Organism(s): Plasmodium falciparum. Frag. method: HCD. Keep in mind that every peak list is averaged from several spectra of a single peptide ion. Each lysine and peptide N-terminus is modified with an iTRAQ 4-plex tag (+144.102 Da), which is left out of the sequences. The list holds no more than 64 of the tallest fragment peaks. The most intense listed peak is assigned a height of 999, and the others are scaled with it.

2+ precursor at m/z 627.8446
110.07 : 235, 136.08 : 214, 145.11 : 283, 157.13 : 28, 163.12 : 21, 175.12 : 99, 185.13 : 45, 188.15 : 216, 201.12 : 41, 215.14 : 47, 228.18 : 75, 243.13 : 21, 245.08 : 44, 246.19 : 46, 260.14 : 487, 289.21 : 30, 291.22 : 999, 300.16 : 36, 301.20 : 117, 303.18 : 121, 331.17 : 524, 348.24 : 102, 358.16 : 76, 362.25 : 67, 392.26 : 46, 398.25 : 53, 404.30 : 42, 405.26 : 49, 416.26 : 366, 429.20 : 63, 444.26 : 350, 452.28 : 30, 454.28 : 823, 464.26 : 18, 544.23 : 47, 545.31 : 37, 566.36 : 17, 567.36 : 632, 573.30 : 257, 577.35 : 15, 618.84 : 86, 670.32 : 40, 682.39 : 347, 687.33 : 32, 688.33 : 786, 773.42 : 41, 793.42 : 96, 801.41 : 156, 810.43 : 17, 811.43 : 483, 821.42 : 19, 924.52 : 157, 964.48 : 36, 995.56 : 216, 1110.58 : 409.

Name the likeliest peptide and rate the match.
1. DAIEDIYK (confidence 99%)

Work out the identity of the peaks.
mz,ion
291.22,y1
454.28,y2
567.36,y3
682.39,y4
811.43,y5
924.52,y6
995.56,y7
260.14,b1
331.17,b2
444.26,b3
573.30,b4
688.33,b5
801.41,b6
964.48,b7
793.42,y5-H2O
670.32,b5-H2O
303.18,a2
416.26,a3
545.31,a4
773.42,a6
618.84,parent-H2O 2+
157.13,int AI-CO
185.13,int AI
215.14,int IE-CO
243.13,int IE
245.08,int ED
358.16,int IED
429.20,int AIED
136.08,immonium Y
145.11,cleaved tag

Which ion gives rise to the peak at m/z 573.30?
The annotation at m/z 573.30 is b4, which stands for the first 4 residues (DAIE), charge 1+.